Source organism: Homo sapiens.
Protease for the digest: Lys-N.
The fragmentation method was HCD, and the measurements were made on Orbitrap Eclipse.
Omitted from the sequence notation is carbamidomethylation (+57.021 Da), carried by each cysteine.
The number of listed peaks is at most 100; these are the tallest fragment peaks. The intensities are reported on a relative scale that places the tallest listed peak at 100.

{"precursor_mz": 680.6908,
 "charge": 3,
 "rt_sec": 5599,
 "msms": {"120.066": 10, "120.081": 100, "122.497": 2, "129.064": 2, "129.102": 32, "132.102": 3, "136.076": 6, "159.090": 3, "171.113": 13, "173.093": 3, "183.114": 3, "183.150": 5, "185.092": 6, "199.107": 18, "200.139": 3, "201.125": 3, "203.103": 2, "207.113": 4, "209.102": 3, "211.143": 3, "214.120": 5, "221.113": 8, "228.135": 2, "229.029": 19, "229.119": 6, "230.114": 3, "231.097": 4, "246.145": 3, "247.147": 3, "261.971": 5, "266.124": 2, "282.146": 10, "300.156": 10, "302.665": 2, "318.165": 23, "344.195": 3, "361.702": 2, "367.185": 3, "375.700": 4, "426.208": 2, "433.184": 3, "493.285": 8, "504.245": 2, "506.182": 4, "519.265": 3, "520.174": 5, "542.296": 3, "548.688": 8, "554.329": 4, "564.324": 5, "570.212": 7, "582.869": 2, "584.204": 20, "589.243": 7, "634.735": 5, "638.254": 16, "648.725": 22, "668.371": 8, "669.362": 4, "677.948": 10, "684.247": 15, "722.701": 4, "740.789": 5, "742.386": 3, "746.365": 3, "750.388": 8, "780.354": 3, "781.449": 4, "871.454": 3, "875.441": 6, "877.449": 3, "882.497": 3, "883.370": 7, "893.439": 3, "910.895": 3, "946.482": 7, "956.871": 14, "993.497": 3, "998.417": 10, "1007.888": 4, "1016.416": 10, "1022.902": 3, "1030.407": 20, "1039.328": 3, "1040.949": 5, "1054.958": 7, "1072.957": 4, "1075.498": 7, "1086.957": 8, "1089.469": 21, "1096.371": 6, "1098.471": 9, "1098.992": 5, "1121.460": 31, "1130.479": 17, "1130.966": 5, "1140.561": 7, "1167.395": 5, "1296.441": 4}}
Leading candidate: KQSPINIDEDLTQVNVNL
Est. probability: 0.90
Competing matches: -
Modified residues: none | Monoisotopic mass: 2039.0535 Da | Mass error: -1.4 ppm | Intensity explained: 20% | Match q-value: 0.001 | Neutral mass: 2039.051 Da
What each peak is:
120.08	b2-H2O 2+
132.10	y1
228.14	y2-H2O
229.12	y2-NH3
246.15	y2
344.20	b3
554.33	b5
668.37	b6
669.36	y6-NH3
781.45	b7
882.50	y8-H2O
946.48	b17-NH3 2+
1140.56	b10